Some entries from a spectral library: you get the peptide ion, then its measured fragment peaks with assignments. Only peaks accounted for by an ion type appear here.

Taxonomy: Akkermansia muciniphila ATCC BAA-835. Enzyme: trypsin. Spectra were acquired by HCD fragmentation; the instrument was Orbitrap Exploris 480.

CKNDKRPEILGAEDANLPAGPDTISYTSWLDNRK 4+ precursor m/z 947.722
[960.977,100] = y17(2+)
[934.472,64] = b17(2+)
[877.932,38] = b16(2+)
[943.739,17] = prec-NH3(4+) iso1
[1269.627,17] = y10
[129.102,16] = y1-H2O
[820.905,15] = b15(2+)
[943.990,14] = prec-NH3(4+) iso2
[876.934,12] = y15(2+)
[918.472,12] = y7
[785.388,11] = b14(2+)
[640.985,11] = y17(3+)
[417.257,11] = y3
[1019.522,10] = y8
[1017.528,10] = y18(2+)
[727.875,9] = b13(2+)
[952.472,9] = y17-NH3(2+)
[461.180,8] = b4
[943.485,8] = prec-NH3(4+)
[869.428,8] = b25(3+)
[912.456,7] = y16(2+)
[925.964,7] = b17-NH3(2+)
[848.921,7] = y14(2+) iso1
[1074.553,7] = y19(2+)
[645.369,7] = y5
[1182.582,6] = y9
[599.329,6] = b10(2+)
[951.958,6] = y17-H2O(2+)
[848.425,6] = y14(2+)
[159.091,5] = imm(W)
[663.358,5] = b12(2+)
[831.456,5] = y6
[438.202,5] = int(PAGPD)
[532.292,5] = y4
[1047.040,5] = b20(2+)
Match confidence: 99%

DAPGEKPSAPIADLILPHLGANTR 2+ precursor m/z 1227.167
[865.466,100] = y8
[412.219,93] = int(PGEK)
[1134.631,88] = y22(2+) iso1
[1170.153,70] = y23(2+) iso1
[284.124,52] = b3
[1857.039,49] = y18 iso1
[1134.139,46] = y22(2+)
[1856.046,39] = y18
[1600.924,38] = y15
[1218.656,37] = prec-NH3(2+)
[1169.647,34] = y23(2+)
[1204.720,31] = y11
[978.548,31] = y9
[993.073,30] = y19(2+) iso1
[992.576,21] = y19(2+)
[853.407,21] = b9
[470.190,19] = b5
[518.269,17] = y5
[1589.854,14] = b16 iso1
[1218.164,14] = prec-H2O(2+)
[1588.864,13] = b16
[929.028,12] = y18(2+) iso1
[1249.606,11] = b13
[1390.783,9] = y13
[631.358,9] = y6
[928.533,8] = y18(2+)
[256.129,8] = a3
[1091.635,8] = y10
[1475.775,7] = b15
[240.134,7] = int(EK-H2O)
[598.284,6] = b6
[1125.618,6] = y22-NH3(2+)
[768.411,6] = y7
[175.120,6] = y1
[835.398,5] = b9-H2O
[390.208,5] = y3
[1063.542,5] = b11
[155.082,5] = int(PG)
[782.369,4] = b8
[1671.977,4] = y16
[258.146,4] = int(EK)
[384.225,4] = int(KPSA)
[848.439,4] = y8-NH3
[596.303,4] = int(PGEKPS)
Match confidence: 99%